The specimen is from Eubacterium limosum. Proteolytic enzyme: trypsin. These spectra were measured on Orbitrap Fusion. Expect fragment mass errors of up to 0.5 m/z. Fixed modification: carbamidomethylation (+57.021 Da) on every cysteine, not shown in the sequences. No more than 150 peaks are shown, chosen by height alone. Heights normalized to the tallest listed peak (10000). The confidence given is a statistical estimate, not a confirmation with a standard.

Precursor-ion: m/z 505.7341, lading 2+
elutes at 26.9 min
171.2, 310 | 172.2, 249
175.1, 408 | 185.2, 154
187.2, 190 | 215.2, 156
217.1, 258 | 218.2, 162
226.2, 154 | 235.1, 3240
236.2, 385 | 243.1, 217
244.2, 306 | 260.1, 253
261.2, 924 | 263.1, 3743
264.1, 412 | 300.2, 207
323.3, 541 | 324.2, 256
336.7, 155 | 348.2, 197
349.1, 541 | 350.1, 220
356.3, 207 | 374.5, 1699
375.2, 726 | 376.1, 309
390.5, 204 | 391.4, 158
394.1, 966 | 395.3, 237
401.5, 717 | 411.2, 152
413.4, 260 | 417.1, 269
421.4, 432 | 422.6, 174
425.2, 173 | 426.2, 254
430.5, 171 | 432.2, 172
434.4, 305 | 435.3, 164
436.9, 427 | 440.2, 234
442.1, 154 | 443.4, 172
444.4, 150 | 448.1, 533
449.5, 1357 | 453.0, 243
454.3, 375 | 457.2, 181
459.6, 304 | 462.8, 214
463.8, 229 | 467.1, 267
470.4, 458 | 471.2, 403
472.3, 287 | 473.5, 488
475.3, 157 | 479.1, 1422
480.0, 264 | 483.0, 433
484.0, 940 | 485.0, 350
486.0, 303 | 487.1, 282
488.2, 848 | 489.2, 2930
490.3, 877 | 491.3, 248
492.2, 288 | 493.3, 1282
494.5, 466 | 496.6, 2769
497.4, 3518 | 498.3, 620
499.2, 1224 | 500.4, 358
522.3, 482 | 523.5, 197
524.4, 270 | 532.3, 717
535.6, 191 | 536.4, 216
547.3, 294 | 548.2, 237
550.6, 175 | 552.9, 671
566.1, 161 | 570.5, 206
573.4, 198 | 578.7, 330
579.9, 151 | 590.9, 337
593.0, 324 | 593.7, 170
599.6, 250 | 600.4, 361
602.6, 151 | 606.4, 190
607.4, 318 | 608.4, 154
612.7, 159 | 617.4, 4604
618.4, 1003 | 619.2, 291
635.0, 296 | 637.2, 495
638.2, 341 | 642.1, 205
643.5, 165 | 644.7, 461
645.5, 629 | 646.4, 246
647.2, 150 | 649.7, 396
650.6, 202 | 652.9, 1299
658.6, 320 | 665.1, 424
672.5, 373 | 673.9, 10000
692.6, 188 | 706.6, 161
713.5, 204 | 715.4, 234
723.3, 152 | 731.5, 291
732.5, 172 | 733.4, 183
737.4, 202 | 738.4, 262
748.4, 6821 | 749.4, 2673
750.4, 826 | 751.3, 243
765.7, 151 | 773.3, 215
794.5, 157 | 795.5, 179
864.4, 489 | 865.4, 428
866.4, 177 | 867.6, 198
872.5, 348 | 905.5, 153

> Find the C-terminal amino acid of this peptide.
Lysine, symbol K.

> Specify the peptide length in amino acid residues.
Residues: 8.

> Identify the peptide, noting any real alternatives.
DFMQDLNK - 99%

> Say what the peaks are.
{"235.1": "a2", "261.2": "y2", "263.1": "b2", "374.5": "y3 or y6++", "394.1": "b3", "395.3": "b3 iso1", "489.2": "y4", "490.3": "y4 iso1", "496.6": "parent-H2O++", "522.3": "b4", "617.4": "y5", "618.4": "y5 iso1", "637.2": "b5", "748.4": "y6", "749.4": "y6 iso1", "864.4": "b7"}

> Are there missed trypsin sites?
No, none.

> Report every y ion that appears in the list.
y2, y4, y5 and y6.